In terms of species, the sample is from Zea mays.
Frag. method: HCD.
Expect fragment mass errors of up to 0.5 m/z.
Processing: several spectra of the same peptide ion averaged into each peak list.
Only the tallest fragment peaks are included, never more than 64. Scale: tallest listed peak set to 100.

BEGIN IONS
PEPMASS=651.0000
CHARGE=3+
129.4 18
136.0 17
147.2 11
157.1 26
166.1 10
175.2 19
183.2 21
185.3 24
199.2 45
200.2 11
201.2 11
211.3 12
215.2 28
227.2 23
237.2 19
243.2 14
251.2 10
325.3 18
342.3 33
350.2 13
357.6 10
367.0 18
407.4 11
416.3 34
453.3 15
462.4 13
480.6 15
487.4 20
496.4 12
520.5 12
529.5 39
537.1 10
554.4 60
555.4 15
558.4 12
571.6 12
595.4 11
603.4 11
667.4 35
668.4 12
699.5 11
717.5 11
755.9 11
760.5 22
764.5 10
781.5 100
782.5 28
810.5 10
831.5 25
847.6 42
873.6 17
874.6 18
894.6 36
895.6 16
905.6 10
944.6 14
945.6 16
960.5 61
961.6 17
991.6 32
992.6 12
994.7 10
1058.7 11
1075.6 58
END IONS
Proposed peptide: VHLHAGTDEPLNITFMR, very strong
Mods: none; Elemental formula: C86H135N25O25S; Intensity explained: 51%
What each peak is:
175.2 y1
453.3 y3
227.2 y3^2
554.4 y4
667.4 y5
781.5 y6
894.6 y7
991.6 y8
496.4 y8^2
237.2 b2
350.2 b3
487.4 b4
558.4 b5
831.5 b8
416.3 b8^2
960.5 b9
529.5 b10^2
699.5 b13^2
764.5 y6-NH3
407.4 b8-H2O^2
520.5 b10-H2O^2
555.4 y4+i
668.4 y5+i
782.5 y6+i
895.6 y7+i
961.6 b9+i
992.6 y8+i